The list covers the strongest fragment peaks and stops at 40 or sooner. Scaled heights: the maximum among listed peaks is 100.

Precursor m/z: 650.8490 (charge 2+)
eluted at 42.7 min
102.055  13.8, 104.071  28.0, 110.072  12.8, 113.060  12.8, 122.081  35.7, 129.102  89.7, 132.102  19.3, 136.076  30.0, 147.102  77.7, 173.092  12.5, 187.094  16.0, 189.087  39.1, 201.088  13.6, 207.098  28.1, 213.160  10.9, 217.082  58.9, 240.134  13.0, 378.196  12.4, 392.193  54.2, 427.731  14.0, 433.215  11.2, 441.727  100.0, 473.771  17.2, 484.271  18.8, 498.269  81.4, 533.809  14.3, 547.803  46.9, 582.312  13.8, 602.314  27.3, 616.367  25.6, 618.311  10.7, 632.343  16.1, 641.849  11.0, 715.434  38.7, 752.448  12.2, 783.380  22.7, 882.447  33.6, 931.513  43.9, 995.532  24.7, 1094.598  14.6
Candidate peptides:
* KEYQPHVIVST - 0.90
PTMs: none
Elemental formula: C59H93N15O18
Mass error: +0.9 ppm
Cleavages seen: 4 of 10
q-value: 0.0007
Source protein: Alpha-adducin (ADD1, P35611)
Position in protein: 548-558
Species: Homo sapiens
Marked peaks:
207.098 → y2
783.380 → b6
392.193 → b6++
882.447 → b7
441.727 → b7++
995.532 → b8
498.269 → b8++
1094.598 → b9
547.803 → b9++
102.055 → y1-H2O
189.087 → y2-H2O
240.134 → b2-H2O
433.215 → b7-NH3++
582.312 → b10-H2O++
641.849 → precursor-H2O++
213.160 → internal-VI
110.072 → immonium H
136.076 → immonium Y

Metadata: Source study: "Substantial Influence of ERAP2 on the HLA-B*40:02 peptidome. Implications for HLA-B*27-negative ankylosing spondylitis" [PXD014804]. The origin of the sample is Homo sapiens. The sample: strain: HMy2.C1R transfected with HLA-B*40:02; material: B lymphoblastoid cells; extract: HLA class I-bound peptides (W6/32 immunoaffinity, acid elution). No digest: the peptides were measured without adding a protease. These are HCD spectra acquired on Q Exactive.